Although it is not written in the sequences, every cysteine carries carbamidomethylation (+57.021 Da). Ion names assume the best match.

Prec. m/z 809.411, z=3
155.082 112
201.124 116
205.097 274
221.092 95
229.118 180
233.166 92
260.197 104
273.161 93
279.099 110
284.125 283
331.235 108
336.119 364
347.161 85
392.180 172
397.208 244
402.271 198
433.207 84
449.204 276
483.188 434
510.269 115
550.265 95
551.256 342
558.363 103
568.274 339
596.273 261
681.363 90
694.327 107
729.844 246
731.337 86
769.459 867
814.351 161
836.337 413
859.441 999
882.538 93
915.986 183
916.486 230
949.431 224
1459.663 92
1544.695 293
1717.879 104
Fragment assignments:
y2 +IK	260.197
y3 +A	331.235
y4 +A	402.271
y6 +GV	558.363
y8 +PN	769.459
y9 +I	882.538
y17	1717.879
y17++	859.441
y18++ +I	915.986
b2 +FG	205.097
b4 +YD	483.188
b5 +L	596.273
b14	1544.695
a5	568.274
int PG	155.082
int LS	201.124
int GY	221.092
int DL	229.118
int YD	279.099
int PGE	284.125
int GYD	336.119
int YDL	392.180
int IPGE	397.208
int GYDL	449.204
int PNGVAA	510.269
y18++ isotope	916.486
Proposed sequence: FGYDLIPGELSTNDIPNGVAAIK with a sodium ion in place of a proton (+21.982 Da); the site is not settled
Conf.: probable, 90%
From protein: Fucoxanthin-chlorophyll a-c binding protein, plastid (Lhcf11, B8BVI1)
Observed mass: 2425.211 Da

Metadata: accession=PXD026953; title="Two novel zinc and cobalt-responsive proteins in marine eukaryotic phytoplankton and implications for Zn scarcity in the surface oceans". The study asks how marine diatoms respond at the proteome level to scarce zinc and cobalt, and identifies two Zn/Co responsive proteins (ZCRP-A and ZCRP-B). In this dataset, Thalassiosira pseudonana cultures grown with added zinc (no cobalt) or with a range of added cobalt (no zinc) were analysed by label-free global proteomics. The digestion used trypsin. MS instrument: Q Exactive.